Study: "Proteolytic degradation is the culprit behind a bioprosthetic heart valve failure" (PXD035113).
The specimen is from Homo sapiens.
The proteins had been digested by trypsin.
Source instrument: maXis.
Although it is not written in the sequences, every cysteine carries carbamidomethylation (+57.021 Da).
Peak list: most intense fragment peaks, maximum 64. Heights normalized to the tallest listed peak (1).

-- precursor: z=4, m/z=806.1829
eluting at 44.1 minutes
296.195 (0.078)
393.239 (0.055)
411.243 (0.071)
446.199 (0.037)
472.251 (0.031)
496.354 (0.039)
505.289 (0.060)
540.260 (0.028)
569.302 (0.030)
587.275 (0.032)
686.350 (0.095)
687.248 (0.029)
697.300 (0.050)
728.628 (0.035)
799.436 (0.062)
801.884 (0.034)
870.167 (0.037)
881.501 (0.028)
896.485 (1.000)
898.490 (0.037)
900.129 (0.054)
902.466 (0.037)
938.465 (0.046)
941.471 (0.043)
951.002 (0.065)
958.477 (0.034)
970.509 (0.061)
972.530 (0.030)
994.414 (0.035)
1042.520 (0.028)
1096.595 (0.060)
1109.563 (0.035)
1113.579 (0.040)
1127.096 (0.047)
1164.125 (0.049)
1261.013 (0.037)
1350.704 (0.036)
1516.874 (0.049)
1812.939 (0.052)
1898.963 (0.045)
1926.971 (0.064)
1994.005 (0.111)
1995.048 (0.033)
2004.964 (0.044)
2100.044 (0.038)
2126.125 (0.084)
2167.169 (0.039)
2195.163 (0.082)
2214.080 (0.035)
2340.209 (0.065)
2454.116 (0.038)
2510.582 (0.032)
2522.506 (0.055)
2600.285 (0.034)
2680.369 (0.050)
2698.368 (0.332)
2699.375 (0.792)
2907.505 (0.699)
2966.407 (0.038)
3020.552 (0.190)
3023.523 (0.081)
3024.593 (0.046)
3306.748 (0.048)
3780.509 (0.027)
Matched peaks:
- 296.195: b3-H2O
- 472.251: y4
- 505.289: y9++
- 587.275: y5
- 686.350: y6
- 799.436: y7
- 896.485: y8
- 900.129: y24+++
- 1096.595: y10
- 1127.096: y20++
- 2126.125: b19
- 2195.163: b20-H2O
- 2340.209: y21
- 2680.369: y24-H2O
- 2698.368: y24
- 2699.375: y24 isotope
Ranked matches:
1) ISLPLPNFSSLNLRETN(+0.98)LDSLPLVDTHSK (45%)
2) ISLPLPNFSSLN(+0.98)LRETNLDSLPLVDTHSK (35%)
These differ only in where the modification sits.
Measured neutral mass: 3220.702 Da